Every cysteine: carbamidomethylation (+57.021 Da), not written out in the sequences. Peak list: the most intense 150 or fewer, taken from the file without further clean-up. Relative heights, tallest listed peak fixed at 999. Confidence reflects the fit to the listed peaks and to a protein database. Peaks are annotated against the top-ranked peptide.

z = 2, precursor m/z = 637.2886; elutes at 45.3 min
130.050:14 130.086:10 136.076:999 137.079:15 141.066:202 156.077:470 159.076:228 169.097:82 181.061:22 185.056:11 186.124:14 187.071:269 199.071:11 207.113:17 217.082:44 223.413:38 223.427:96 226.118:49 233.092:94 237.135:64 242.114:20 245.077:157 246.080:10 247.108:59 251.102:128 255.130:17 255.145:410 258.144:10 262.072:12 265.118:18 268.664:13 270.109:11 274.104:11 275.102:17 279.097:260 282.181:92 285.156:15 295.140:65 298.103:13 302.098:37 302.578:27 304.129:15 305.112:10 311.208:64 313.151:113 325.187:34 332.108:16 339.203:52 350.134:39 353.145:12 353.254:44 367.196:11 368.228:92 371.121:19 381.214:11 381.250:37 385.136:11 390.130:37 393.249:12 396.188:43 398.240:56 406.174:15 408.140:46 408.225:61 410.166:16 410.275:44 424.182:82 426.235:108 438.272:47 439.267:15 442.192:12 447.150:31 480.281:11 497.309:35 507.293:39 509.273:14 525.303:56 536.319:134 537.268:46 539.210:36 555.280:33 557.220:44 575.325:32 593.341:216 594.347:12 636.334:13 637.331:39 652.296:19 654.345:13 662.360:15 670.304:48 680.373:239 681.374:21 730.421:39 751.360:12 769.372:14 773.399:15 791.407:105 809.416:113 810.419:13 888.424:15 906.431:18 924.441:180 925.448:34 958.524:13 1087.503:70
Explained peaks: 156.077 -> y1 +H; 255.145 -> y2 +V; 368.228 -> y3 +I; 439.267 -> y4 +A; 536.319 -> y5 +P; 593.341 -> y6 +G; 680.373 -> y7 +S; 809.416 -> y8 +E; 924.441 -> y9 +D; 1087.503 -> y10 +Y; 187.071 -> b2 +GE; 350.134 -> b3 +Y; 237.135 -> y2-H2O; 662.360 -> y7-H2O; 791.407 -> y8-H2O; 906.431 -> y9-H2O; 447.150 -> b4-H2O; 159.076 -> a2; 169.097 -> internal PA; 199.071 -> internal ES-H2O; 217.082 -> internal ES; 226.118 -> internal GPA; 242.114 -> internal SGP; 245.077 -> internal DE; 251.102 -> internal YD-CO; 274.104 -> internal ESG; 279.097 -> internal YD; 282.181 -> internal PAI; 313.151 -> internal SGPA; 332.108 -> internal DES; 339.203 -> internal GPAI; 381.250 -> internal PAIV; 390.130 -> internal EYD-H2O; 408.140 -> internal EYD; 136.076 -> imm Y; 137.079 -> imm Y M+1; 246.080 -> internal DE M+1; 594.347 -> y6 M+1; 681.374 -> y7 M+1; 810.419 -> y8 M+1; 925.448 -> y9 M+1
Call: GEYDESGPAIVH - firm, 99%
Explained intensity: 70%; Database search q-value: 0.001; Protein match: Actin-101 family (KK1_017682, A0A151T7V4); Position in protein: 344-355; Species: Cajanus cajan; Neutral mass: 1272.563 Da; Order not shown by the fragments: G1-E2

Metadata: The sample was sourced from Cajanus cajan. Experimental condition: material: leaf. Proteins were subjected to digestion with trypsin. The instrument in this experiment was Q Exactive HF.